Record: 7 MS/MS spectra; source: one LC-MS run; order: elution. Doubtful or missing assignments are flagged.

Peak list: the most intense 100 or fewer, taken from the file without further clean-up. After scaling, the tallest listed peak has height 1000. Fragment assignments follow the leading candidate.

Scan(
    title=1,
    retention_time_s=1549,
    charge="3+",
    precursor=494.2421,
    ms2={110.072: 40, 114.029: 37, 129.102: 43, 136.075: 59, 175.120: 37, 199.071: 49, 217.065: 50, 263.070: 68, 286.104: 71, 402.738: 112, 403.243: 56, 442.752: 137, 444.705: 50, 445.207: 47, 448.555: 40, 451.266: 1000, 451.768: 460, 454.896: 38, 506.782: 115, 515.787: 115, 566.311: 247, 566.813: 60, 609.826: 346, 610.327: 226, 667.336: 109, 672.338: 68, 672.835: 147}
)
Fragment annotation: none
Suggested sequence: none found
Observed mass: 1479.704 Da

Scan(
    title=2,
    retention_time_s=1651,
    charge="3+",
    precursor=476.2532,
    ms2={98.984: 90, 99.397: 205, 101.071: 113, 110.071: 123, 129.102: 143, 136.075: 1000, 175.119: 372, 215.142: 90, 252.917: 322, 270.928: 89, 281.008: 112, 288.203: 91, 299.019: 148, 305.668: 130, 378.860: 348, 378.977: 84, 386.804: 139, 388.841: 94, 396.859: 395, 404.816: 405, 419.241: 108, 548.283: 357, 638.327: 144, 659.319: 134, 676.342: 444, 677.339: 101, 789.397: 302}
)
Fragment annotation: 175.119 -> y1+ +R, 288.203 -> y2+ +I, 419.241 -> y3+ +M, 548.283 -> y4+ +E, 676.342 -> y5+ +Q, 638.327 -> b6+, 659.319 -> y5-NH3+, 101.071 -> immonium Q, 110.071 -> immonium H, 677.339 -> y5+ iso1
Suggested sequence: DKTHGVIQEMIR, 98%
Bond coverage: 6 of 11 | Protein's organism: Xenopus laevis | Observed mass: 1425.738 Da | Order taken from the database: D1-V6

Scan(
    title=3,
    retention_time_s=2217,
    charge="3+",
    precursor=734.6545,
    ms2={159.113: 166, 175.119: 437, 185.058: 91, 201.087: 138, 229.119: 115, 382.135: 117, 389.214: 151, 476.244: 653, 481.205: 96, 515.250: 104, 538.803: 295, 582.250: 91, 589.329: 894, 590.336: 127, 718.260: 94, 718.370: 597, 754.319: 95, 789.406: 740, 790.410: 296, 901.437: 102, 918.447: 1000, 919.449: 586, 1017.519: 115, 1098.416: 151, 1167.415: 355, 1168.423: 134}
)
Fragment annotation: none
Suggested sequence: unassigned
Observed mass: 2200.942 Da

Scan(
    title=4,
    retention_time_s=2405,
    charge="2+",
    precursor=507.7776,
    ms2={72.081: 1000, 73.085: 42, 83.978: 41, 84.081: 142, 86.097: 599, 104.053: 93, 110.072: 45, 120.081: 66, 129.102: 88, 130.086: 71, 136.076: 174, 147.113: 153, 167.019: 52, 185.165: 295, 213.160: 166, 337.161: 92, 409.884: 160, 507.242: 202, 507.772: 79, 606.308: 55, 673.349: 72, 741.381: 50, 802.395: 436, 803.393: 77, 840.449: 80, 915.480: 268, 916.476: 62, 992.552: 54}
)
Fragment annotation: none
Suggested sequence: no confident match
Observed mass: 1013.541 Da

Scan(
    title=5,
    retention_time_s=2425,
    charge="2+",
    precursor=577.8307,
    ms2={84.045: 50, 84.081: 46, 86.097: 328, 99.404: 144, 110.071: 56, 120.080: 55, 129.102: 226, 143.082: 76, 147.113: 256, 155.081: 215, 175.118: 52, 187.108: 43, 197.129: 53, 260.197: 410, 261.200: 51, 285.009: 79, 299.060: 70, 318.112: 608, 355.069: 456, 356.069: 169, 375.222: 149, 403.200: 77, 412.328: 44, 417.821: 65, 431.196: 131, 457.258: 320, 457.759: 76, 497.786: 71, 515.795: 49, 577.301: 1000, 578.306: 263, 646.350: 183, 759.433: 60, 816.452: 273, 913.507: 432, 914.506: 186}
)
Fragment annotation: 175.118 -> y1+ +R, 646.350 -> y6+, 759.433 -> y7+ +L, 816.452 -> y8+ +G, 913.507 -> y9+ +P, 457.258 -> y9++, 143.082 -> b2+ +AA, 497.786 -> y10-H2O++, 84.045 -> immonium E-H2O, 86.097 -> immonium L/I, 457.759 -> y9++ iso1, 914.506 -> y9+ iso1
Suggested sequence: AAVPGLSAALER, 95%
Bond coverage: 6 of 11 | Protein's organism: Xenopus laevis | Observed mass: 1153.647 Da | Order taken from the database: S7-E11

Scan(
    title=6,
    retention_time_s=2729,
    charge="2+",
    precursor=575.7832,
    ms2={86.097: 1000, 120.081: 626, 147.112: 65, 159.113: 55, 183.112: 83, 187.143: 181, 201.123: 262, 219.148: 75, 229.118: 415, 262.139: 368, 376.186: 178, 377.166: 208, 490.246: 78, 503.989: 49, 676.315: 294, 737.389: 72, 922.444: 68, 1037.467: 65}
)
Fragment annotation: 147.112 -> y1+ +K, 262.139 -> y2+ +D, 922.444 -> y8+, 1037.467 -> y9+ +D, 229.118 -> b2+ +LD, 201.123 -> a2+, 86.097 -> immonium L/I
Suggested sequence: LDTTENKSDK, 75%
Observed mass: 1149.552 Da

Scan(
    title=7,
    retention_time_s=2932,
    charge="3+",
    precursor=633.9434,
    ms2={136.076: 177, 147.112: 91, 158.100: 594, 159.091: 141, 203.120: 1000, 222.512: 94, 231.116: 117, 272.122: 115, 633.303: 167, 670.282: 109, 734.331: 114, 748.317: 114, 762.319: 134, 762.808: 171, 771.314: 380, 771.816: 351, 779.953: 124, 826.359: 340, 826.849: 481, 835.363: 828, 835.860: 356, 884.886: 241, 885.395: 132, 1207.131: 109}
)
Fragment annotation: none
Suggested sequence: unknown
Observed mass: 1898.808 Da

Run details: Taxon: Xenopus laevis. Proteins trypsin-digested overnight, desalted on ZipTip C18; nanoLC (50 cm PepMap C18, 98 min gradient) on Q Exactive Plus, full scan 70,000 resolution, HCD Top20 data-dependent MS/MS. The enzyme used for digestion was trypsin. Data acquired on Q Exactive Plus.